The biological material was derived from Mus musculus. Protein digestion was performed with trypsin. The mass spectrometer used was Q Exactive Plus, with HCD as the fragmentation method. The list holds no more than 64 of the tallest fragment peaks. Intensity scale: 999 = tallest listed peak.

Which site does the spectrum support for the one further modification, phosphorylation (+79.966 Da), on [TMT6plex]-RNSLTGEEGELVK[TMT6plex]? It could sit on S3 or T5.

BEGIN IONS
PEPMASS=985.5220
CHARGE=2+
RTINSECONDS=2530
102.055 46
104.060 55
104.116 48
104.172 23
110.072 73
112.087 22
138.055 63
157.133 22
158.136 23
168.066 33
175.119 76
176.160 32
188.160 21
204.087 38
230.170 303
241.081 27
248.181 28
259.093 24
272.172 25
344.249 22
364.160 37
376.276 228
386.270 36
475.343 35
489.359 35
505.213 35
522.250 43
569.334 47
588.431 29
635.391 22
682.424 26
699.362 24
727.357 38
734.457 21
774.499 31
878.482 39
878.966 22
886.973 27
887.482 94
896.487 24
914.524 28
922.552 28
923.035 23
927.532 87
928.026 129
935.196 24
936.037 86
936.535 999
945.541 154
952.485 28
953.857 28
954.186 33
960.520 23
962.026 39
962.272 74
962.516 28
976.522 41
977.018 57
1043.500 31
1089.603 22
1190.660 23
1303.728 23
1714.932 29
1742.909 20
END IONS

The site is S3, that is, [TMT6plex]-RNS[Phospho]LTGEEGELVK[TMT6plex]. Take y_9 at 1190.660 and y_10 at 1303.728: this evidence fits S3 and not T5.

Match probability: 0.99
Peak annotations: imm. E 102.055, imm. R-NH3 112.087, whole tag 230.170, internal EE-H2O 241.081, internal EE 259.093, y_1 376.276, b_1 386.270, y_2 475.343, b_3-H3PO4 569.334, y_3 588.431, b_4-H3PO4 682.424, b_11-H3PO4++ 699.362, y_11-NH3++ 727.357, y_5 774.499, prec-H3PO4++ 936.535, prec-H2O++ 976.522, prec-NH3++ 977.018, y_8 1089.603, y_9 1190.660, y_10 1303.728